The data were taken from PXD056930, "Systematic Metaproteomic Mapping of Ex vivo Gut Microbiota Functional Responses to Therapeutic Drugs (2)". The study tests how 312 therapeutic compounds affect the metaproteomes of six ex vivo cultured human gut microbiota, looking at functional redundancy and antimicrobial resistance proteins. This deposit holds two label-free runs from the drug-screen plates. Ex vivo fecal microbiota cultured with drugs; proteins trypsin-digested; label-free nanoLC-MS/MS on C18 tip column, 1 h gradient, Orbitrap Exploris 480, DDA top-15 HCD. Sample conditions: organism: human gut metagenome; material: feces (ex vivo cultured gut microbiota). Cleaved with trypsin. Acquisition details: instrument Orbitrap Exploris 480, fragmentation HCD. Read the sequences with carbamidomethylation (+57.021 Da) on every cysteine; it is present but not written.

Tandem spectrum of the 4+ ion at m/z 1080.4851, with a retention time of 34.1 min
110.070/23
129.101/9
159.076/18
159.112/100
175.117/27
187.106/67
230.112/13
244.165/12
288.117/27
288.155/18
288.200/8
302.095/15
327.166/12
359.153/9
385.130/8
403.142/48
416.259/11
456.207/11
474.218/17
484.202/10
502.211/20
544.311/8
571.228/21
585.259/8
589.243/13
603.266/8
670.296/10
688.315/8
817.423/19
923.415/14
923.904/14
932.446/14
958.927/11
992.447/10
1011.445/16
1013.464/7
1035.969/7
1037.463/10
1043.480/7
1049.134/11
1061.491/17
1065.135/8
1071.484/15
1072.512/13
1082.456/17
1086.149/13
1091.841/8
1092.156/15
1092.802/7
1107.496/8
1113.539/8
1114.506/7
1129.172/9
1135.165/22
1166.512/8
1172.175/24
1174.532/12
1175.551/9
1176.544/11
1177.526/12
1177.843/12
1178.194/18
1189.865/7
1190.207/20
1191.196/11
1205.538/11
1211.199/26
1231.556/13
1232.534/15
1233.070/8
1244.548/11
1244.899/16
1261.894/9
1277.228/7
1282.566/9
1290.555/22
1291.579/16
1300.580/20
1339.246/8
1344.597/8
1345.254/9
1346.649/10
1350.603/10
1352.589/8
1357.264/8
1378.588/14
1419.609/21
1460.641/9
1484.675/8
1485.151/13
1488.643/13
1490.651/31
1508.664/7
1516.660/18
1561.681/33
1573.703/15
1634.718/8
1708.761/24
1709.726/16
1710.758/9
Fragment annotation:
- y1, 175.117
- y2, 288.200
- y3, 416.259
- y4, 544.311
- y6, 817.423
- y7, 932.446
- y8, 1061.491
- y9, 1176.544
- y10, 1290.555
- y11, 1419.609
- y12, 1490.651
- y13, 1561.681
- y14, 1708.761
- y15^2, 923.415
- y16^2, 958.927
- y22^2, 1231.556
- y24^2, 1350.603
- y27^3, 992.447
- y28^2, 1516.660
- y28^3, 1011.445
- y29^3, 1049.134
- y30^3, 1091.841
- y32^3, 1177.526
- y33^3, 1211.199
- y35^3, 1282.566
- b2, 187.106
- b3, 288.155
- b5, 474.218
- b6, 589.243
- b7, 688.315
- b11, 1174.532
- b38^3, 1344.597
- y8-H2O, 1043.480
- y23-NH3^2, 1291.579
- b4-H2O, 327.166
- b5-H2O, 456.207
- b6-H2O, 571.228
- b7-H2O, 670.296
- b21-H2O^2, 1071.484
- a2, 159.112
- internal TG, 159.076
- internal TQ, 230.112
- internal TGE, 288.117
- internal GED, 302.095
- internal TQE, 359.153
- internal TGED, 403.142
- Imm-H, 110.070
Match: SVTGEDVTQEQLGGAM(ox)THNSTSGVAHFAAENDEDCLQQIR, very high
Molecular formula: C175H276N54O70S2
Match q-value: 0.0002
Precursor neutral mass: 4317.911 Da
Order taken from the database: S1-V2, G4-E5, Q9-E10, G14-M16, T17-H18, N19-V24, C35-L36